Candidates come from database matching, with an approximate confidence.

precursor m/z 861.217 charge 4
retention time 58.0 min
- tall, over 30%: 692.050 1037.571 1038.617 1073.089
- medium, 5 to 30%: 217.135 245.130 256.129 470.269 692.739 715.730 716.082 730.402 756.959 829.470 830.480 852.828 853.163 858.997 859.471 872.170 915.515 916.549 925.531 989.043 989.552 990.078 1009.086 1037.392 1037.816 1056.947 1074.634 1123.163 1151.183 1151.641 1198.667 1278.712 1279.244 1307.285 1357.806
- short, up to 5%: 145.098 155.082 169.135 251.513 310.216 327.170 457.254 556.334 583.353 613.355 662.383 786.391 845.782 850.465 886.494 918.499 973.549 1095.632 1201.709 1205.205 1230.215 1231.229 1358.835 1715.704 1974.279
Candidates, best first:
  ATTPVIM(ox)VGPGTGVAPFIGFIQERAWLRQQGK [60%]
  anything else [40%]
Peak annotations: a2 at 145.098; b2-18 at 155.082; b3-18 at 256.129; b6 at 583.353; y17(3+) at 692.050; y18(3+) at 715.730; y14-17(2+) at 850.465; y7 at 915.515; y16(2+) at 989.043; y16(2+) iso1 at 989.552; y17(2+) at 1037.571; y18(2+) at 1073.089; y23(2+) at 1278.712

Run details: The sample was prepared from Homo sapiens. The protease here was trypsin. Fragmentation = HCD.